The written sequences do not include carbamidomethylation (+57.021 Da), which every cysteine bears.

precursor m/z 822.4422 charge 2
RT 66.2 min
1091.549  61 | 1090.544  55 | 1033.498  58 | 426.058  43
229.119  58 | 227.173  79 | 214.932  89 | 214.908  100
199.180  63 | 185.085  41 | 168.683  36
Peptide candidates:
#1 ILVEVGPGGSLTGSAMR: 0.60
#2 something unlisted: 0.40
Precursor neutral mass: 1642.870 Da
Annotated peaks:
1091.549  61 = y12 isotope | 1090.544  55 = y12 | 1033.498  58 = y11 | 426.058  43 = none
229.119  58 = none | 227.173  79 = b2 | 214.932  89 = none | 214.908  100 = none
199.180  63 = a2 | 185.085  41 = none | 168.683  36 = none

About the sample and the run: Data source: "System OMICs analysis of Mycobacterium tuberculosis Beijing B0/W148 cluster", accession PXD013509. The sample under study is from Mycobacterium tuberculosis. Recorded for this sample: material: cells; medium: Middlebrook 7H9 with OADC; extract: whole-cell lysate, in-gel trypsin digest. The digesting enzyme was trypsin. Spectrometer: Q Exactive.